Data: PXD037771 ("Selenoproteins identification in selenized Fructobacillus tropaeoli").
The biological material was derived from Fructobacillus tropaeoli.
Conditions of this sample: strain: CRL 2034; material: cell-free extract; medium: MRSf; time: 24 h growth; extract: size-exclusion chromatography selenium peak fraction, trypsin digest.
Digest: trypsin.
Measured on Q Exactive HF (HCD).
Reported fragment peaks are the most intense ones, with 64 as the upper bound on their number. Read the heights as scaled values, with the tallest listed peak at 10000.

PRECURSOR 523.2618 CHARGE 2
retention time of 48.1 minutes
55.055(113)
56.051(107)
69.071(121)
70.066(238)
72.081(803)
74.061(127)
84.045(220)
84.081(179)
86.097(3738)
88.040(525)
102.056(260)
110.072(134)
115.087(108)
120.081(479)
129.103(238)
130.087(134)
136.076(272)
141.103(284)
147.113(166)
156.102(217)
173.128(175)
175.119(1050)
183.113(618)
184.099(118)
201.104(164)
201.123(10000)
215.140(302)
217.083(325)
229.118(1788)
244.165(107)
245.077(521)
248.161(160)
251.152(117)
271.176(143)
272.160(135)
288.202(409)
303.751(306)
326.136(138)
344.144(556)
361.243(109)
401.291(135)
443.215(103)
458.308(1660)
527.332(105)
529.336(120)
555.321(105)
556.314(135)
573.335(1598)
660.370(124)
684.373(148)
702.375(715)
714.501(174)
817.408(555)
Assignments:
y1 175.119
y2 288.202
y3 401.291
y4 458.308
y5 573.335
y6 702.375
y7 817.408
b2 229.118
b3 344.144
y2-NH3 271.176
y5-NH3 556.314
y6-H2O 684.373
b3-H2O 326.136
a1 88.040
a2 201.123
DE-CO internal 217.083
DE internal 245.077
immonium E-H2O 84.045
immonium L/I 86.097
immonium E 102.056
Leading candidate: DLDEN[Deamidated]GIIR, 99%
Error: +0.3 ppm; Share of listed intensity explained: 78%; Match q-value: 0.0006; Source protein: DNA-directed RNA polymerase subunit beta (rpoB, A0A3F3HHE0); Location: 821-829; Protein's organism: Fructobacillus tropaeoli; Stretches of unproven order: D1-L2